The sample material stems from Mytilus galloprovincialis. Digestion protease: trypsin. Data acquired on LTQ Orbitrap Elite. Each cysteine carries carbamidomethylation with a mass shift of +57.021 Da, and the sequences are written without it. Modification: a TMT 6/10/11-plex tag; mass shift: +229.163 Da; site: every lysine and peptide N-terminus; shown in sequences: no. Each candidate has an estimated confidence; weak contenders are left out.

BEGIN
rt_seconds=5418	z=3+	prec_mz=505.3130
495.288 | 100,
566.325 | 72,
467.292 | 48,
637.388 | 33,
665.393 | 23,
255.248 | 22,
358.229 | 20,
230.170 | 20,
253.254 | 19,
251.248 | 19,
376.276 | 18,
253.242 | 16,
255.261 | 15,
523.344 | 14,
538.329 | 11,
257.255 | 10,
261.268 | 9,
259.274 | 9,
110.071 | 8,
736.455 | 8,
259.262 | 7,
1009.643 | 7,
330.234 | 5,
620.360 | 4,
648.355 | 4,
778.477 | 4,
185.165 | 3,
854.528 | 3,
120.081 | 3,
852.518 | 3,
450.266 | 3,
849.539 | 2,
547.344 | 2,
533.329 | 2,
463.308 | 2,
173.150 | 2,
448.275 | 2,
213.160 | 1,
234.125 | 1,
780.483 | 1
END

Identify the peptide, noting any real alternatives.
- QHAVLVNFK, 0.99

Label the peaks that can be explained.
- b2, 495.288
- b3, 566.325
- a2, 467.292
- y3, 637.388
- b4, 665.393
- b1, 358.229
- tag ion, 230.170
- y1, 376.276
- y2, 523.344
- a3, 538.329
- H immonium, 110.071
- y4, 736.455
- a1, 330.234
- y3-NH3, 620.360
- b5, 778.477
- VL-CO internal, 185.165
- F immonium, 120.081
- y5, 849.539
- VL internal, 213.160